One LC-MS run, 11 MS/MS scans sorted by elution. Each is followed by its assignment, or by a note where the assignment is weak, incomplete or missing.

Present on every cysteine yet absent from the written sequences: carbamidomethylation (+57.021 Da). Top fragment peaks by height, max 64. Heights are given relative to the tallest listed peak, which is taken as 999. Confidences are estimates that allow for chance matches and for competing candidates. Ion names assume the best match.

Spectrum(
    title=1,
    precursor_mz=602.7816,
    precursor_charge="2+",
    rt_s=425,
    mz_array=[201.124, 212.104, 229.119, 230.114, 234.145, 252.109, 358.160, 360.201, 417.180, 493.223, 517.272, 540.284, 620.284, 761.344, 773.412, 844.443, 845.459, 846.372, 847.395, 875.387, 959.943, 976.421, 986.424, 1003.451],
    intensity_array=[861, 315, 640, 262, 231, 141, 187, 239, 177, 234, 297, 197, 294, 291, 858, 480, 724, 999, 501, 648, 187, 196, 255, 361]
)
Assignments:
* 234.145 = y2
* 620.284 = y5
* 846.372 = y7
* 229.119 = b2
* 358.160 = b3
* 201.124 = a2
ID: VEEPEEQESK with an M+1 precursor (toss-up)

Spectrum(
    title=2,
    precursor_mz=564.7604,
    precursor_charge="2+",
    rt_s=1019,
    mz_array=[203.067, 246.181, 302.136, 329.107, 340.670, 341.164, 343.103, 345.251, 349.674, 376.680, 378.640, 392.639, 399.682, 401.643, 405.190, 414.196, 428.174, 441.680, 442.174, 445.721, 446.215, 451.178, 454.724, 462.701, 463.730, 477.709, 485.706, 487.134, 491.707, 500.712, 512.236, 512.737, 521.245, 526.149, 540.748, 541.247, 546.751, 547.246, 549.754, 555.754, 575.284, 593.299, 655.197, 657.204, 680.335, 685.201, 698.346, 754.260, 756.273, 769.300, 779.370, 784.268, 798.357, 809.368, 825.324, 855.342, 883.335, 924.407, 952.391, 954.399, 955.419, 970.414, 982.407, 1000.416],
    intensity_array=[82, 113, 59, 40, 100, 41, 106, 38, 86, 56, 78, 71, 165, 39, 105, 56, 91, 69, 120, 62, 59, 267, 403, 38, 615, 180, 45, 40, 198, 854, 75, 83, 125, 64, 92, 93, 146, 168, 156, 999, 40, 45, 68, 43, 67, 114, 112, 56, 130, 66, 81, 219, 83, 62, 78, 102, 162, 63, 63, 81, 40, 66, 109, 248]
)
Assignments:
* 246.181 = y2
* 345.251 = y3
* 698.346 = y6
* 349.674 = y6++
* 414.196 = y7++
* 463.730 = y8++
* 521.245 = y9++
* 203.067 = b2
* 302.136 = b3
* 685.201 = b6
* 784.268 = b7
* 883.335 = b8
* 982.407 = b9
* 593.299 = y5-H2O
* 680.335 = y6-H2O
* 340.670 = y6-H2O++
* 341.164 = y6-NH3++
* 809.368 = y7-H2O
* 405.190 = y7-H2O++
* 454.724 = y8-H2O++
* 512.236 = y9-H2O++
* 657.204 = a6
* 756.273 = a7
* 855.342 = a8
* 555.754 = precursor-H2O++
* 512.737 = y9-H2O++ 13C
ID: SDVESEVVVK plus a calcium ion in place of two protons (+37.947 Da), site not determined (very likely)

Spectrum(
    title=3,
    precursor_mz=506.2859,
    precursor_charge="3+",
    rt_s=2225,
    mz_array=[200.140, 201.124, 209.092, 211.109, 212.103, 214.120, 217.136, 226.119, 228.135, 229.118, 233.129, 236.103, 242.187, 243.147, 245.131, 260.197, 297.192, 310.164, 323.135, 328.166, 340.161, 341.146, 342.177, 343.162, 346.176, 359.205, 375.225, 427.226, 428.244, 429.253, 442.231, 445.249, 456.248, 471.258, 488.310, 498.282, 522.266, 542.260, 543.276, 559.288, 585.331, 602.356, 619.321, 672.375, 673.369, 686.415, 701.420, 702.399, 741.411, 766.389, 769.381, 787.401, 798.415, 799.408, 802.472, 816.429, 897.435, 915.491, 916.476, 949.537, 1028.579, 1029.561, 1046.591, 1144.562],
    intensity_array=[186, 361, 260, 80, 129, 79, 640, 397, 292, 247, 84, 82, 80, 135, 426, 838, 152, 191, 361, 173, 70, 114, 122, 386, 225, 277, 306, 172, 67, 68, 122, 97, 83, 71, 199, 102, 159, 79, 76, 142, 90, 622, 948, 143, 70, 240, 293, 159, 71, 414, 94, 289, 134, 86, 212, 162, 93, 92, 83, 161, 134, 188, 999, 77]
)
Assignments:
* 260.197 = y2
* 375.225 = y3
* 488.310 = y4
* 602.356 = y5
* 701.420 = y6
* 802.472 = y7
* 949.537 = y8
* 1046.591 = y9
* 228.135 = b2
* 343.162 = b3
* 471.258 = b4
* 816.429 = b7
* 915.491 = b8
* 242.187 = y2-H2O
* 585.331 = y5-NH3
* 1028.579 = y9-H2O
* 1029.561 = y9-NH3
* 211.109 = b2-NH3
* 798.415 = b7-H2O
* 799.408 = b7-NH3
* 200.140 = a2
* 328.166 = internal PFT-H2O
* 346.176 = internal PFT
* 442.231 = internal VNID
* 445.249 = internal PFTV
* 456.248 = internal NIDI
* 559.288 = internal PFTVN
* 672.375 = internal PFTVNI
ID: LNN(+0.98)KPFTVNIDIK (likely) or LN(+0.98)NKPFTVNIDIK (long shot)

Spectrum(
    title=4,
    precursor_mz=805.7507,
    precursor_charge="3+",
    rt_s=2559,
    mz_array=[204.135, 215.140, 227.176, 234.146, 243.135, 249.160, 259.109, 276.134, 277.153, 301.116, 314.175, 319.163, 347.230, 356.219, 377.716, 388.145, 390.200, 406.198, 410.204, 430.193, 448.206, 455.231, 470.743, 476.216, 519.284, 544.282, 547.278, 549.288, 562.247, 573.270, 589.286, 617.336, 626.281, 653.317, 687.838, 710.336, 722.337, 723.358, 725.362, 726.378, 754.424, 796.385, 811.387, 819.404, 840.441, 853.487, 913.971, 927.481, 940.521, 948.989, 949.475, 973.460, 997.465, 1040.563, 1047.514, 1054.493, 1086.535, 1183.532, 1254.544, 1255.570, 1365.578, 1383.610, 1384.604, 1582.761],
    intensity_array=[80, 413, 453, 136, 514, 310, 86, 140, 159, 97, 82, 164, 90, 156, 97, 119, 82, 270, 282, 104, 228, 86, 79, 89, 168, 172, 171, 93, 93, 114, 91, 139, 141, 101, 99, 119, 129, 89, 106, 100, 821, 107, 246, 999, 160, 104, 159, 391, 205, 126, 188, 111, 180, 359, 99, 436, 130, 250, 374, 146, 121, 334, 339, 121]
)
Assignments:
* 234.146 = y2
* 347.230 = y3
* 840.441 = y8
* 927.481 = y9
* 1040.563 = y10
* 948.989 = y18++
* 243.135 = b2
* 390.200 = b3
* 687.838 = b12++
* 215.140 = a2
* 476.216 = internal EFQA
ID: LEFQATNDNKNVLSGSTTFISK with an M+1 precursor (very likely)
Intensity explained: 19%

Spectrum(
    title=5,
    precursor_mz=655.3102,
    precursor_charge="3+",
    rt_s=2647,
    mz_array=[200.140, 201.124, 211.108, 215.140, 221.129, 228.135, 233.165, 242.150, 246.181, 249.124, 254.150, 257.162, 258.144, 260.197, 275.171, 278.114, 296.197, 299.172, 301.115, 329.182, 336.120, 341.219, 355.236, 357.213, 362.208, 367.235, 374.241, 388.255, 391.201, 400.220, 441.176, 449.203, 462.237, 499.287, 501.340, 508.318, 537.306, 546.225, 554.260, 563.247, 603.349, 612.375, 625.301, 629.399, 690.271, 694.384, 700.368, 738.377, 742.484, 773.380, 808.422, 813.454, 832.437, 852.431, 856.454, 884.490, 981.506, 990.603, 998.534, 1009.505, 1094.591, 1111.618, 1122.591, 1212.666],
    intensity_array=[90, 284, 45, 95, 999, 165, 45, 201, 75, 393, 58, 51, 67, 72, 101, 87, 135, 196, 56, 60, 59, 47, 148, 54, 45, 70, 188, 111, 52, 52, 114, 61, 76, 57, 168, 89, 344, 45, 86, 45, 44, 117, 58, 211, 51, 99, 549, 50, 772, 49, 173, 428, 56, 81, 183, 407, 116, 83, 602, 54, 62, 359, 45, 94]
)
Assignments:
* 246.181 = y2
* 508.318 = y4
* 694.384 = y6
* 808.422 = y7
* 690.271 = b7-NH3
ID: GSYGDNIGYDINGEYVVK with an M+1 precursor (toss-up)

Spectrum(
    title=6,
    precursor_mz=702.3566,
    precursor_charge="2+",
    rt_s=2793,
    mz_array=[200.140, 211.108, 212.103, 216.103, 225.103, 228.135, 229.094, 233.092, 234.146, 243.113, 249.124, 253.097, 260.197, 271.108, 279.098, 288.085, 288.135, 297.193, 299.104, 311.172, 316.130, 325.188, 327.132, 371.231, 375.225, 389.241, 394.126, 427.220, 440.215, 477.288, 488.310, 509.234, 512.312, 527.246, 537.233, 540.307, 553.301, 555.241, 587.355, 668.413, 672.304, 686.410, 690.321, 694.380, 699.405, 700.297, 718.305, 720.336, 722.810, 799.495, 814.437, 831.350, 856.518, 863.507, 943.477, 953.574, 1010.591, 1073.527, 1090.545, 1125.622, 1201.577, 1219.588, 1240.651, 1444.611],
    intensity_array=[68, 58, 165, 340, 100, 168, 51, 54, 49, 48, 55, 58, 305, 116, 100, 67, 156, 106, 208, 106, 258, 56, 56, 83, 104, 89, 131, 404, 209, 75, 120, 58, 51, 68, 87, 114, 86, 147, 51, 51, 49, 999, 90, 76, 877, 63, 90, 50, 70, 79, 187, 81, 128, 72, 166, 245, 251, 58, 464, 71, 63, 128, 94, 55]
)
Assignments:
* 260.197 = y2
* 375.225 = y3
* 488.310 = y4
* 686.410 = y6
* 799.495 = y7
* 856.518 = y8
* 953.574 = y9
* 477.288 = y9++
* 1010.591 = y10
* 1125.622 = y11
* 1240.651 = y12
* 279.098 = b2
* 394.126 = b3
* 718.305 = b7
* 700.297 = b7-H2O
* 212.103 = internal GPG
* 288.085 = internal N(+0.98)N(+0.98)G
* 325.188 = internal GPGL
* 327.132 = internal N(+0.98)GPG
* 427.220 = internal PTLD
* 540.307 = internal PTLDI
ID: YN(+0.98)N(+0.98)GPGLPTLDIK (near certain)
Intensity explained: 40%

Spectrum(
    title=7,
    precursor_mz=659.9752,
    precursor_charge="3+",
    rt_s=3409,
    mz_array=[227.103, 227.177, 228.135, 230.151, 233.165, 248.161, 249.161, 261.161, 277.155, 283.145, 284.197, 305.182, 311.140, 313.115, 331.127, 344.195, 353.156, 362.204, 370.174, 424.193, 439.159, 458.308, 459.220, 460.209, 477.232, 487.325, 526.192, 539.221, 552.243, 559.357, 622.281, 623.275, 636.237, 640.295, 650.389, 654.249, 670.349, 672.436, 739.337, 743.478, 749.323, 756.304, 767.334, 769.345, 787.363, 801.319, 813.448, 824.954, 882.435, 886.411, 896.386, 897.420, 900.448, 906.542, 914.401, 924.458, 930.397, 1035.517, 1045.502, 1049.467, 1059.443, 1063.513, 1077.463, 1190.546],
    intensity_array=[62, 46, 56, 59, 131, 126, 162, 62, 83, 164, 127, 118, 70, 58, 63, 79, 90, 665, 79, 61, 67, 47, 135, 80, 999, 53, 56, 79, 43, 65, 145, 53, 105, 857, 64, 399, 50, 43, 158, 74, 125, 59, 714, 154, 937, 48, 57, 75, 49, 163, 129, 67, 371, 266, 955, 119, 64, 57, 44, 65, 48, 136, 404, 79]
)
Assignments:
* 248.161 = y2
* 305.182 = y3
* 362.204 = y4
* 477.232 = y5
* 640.295 = y6
* 787.363 = y7
* 900.448 = y8
* 1063.513 = y9
* 353.156 = b4
* 424.193 = b5
* 539.221 = b6
* 654.249 = b7
* 767.334 = b8
* 914.401 = b9
* 1077.463 = b10
* 1190.546 = b11
* 230.151 = y2-H2O
* 344.195 = y4-H2O
* 459.220 = y5-H2O
* 460.209 = y5-NH3
* 622.281 = y6-H2O
* 882.435 = y8-H2O
* 1045.502 = y9-H2O
* 636.237 = b7-H2O
* 749.323 = b8-H2O
* 896.386 = b9-H2O
* 739.337 = a8
* 886.411 = a9
* 1049.467 = a10
* 233.165 = internal LF-CO
* 249.161 = internal YL-CO
* 261.161 = internal LF
* 277.155 = internal YL
* 283.145 = internal FY-CO
* 311.140 = internal FY
* 331.127 = internal N(+0.98)GGT
* 439.159 = internal HADD
ID: GASHADDLFYLFYN(+0.98)GGTK with an M+1 precursor (very likely)
Intensity explained: 82%

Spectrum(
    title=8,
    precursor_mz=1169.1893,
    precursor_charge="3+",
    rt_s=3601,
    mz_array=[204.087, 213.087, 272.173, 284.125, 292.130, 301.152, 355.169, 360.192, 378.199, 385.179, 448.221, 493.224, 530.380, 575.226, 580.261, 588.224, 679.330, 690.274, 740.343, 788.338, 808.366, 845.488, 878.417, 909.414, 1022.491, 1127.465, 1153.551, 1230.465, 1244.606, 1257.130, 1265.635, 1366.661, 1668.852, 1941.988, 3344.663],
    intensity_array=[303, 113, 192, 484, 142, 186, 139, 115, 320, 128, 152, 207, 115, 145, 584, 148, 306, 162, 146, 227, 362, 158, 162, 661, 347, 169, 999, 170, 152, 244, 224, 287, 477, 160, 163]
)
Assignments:
* 378.199 = y4
* 493.224 = y5
* 580.261 = y6
* 679.330 = y7
* 808.366 = y8
* 909.414 = y9
* 1022.491 = y10
* 1153.551 = y11
* 1366.661 = y13
* 360.192 = y4-H2O
* 284.125 = b3-H2O
* 213.087 = internal PD
* 301.152 = internal ATAG
ID: DSVPDATAGGDDQSFVTSEEQNVMLTEVSDSSGK with an M+3 precursor (very likely)
Intensity explained: 55%

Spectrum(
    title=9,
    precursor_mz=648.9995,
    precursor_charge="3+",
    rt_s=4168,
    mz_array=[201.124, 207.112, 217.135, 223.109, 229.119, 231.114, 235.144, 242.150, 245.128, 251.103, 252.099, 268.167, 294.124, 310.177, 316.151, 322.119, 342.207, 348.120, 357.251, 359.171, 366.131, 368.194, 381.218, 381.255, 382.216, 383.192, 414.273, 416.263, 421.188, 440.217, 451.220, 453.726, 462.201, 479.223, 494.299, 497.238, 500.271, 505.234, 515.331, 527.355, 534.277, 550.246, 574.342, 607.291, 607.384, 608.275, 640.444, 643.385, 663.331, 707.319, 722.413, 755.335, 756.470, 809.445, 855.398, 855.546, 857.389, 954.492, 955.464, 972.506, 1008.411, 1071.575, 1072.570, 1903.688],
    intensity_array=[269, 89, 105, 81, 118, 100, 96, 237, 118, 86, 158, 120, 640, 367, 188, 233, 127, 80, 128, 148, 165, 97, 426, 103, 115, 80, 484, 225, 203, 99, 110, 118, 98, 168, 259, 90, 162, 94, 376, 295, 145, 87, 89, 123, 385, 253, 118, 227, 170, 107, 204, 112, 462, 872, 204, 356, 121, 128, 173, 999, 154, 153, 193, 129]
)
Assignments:
* 310.177 = y2
* 381.218 = y3
* 494.299 = y4
* 607.384 = y5
* 722.413 = y6
* 809.445 = y7
* 972.506 = y8
* 1071.575 = y9
* 368.194 = b4
* 497.238 = b5
* 954.492 = y8-H2O
* 252.099 = b3-NH3
* 479.223 = b5-H2O
* 607.291 = b7-H2O
* 608.275 = b7-NH3
* 755.335 = b8-NH3
* 855.398 = b9-H2O
* 955.464 = b10-NH3
* 316.151 = internal SDL
* 348.120 = internal YSD-H2O
* 366.131 = internal YSD
* 383.192 = internal GPVE
* 451.220 = internal TVYS
* 1072.570 = y9 13C
ID: NGPVEGAFTVYSDLLAYK with an M+1 precursor (near certain)
Intensity explained: 45%

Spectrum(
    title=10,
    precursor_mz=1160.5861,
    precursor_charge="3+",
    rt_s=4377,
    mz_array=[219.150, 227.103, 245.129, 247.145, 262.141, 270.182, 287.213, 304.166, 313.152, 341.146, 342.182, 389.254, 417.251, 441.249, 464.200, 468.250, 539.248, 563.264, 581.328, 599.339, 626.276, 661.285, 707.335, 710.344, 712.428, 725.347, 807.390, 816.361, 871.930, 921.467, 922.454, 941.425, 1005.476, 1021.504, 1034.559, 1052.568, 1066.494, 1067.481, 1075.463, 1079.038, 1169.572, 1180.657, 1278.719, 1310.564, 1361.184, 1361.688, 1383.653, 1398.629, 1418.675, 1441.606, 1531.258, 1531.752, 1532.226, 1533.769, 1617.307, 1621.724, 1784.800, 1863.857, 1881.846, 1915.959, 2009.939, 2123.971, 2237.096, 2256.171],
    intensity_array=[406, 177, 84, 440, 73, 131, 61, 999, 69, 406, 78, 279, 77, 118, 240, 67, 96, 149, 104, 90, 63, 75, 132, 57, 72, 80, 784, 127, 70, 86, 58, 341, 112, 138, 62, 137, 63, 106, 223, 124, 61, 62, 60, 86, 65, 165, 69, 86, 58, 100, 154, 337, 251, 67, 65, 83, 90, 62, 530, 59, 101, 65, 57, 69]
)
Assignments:
* 262.141 = y2
* 464.200 = y4
* 563.264 = y5
* 710.344 = y6
* 807.390 = y7
* 1066.494 = y9
* 1310.564 = y11
* 1441.606 = y12
* 1784.800 = y15
* 1881.846 = y16
* 941.425 = y16++
* 2009.939 = y17
* 1005.476 = y17++
* 1361.184 = y24++
* 1531.258 = y27++
* 247.145 = b2
* 304.166 = b3
* 417.251 = b4
* 219.150 = a2
* 389.254 = a4
* 227.103 = internal PE
* 245.129 = internal PF
* 270.182 = internal VGL
* 313.152 = internal NPT
* 341.146 = internal PEN
* 342.182 = internal PPF
* 441.249 = internal PPFV
* 539.248 = internal PENPT
* 599.339 = internal PTSVTL
* 626.276 = internal PENPTS
* 661.285 = internal PFVSDD
* 1361.688 = y24++ 13C
* 1531.752 = y27++ 13C
ID: FVGLPENPTSVTLIKPPFVMEDCVPFVSDDK with an M+2 precursor (likely) or FVGLPEN(+0.98)PTSVTLIKPPFVMEDCVPFVSDDK with an M+1 precursor (long shot)

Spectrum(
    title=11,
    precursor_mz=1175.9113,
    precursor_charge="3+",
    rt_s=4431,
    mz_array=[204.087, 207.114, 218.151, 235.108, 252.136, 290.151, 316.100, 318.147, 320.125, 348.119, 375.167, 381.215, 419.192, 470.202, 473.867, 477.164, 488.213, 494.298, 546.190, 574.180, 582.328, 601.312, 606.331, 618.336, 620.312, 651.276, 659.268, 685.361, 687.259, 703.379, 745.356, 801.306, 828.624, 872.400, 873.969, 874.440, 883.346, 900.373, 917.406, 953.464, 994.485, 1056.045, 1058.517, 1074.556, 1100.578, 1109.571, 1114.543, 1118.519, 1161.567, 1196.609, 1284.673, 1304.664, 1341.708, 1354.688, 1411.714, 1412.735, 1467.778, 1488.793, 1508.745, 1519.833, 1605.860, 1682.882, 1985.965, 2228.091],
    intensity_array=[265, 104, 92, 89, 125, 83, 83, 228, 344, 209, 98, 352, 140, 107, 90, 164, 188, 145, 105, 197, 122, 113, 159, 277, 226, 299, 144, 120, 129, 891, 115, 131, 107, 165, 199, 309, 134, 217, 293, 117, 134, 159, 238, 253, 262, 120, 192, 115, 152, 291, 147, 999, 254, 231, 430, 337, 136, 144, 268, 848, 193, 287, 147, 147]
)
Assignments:
* 381.215 = y3
* 606.331 = y5
* 703.379 = y6
* 874.440 = y8
* 1074.556 = y10
* 1284.673 = y12
* 1341.708 = y13
* 1488.793 = y14
* 235.108 = b2
* 872.400 = b9
* 685.361 = y6-H2O
* 207.114 = a2
* 582.328 = internal PISIGN
ID: YAVSGPAPEPLSN(+0.98)YLDAQYFGPISIGNPPQSFK (toss-up) or YAVSGPAPEPLSNYLDAQ(+0.98)YFGPISIGNPPQSFK (long shot) or YAVSGPAPEPLSNYLDAQYFGPISIGNPPQSFK with an M+1 precursor (long shot)

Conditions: The sample material stems from Galleria mellonella. Experimental condition: material: saliva; time: larva; medium: beeswax. The proteins had been digested by trypsin. Acquired on Q Exactive HF.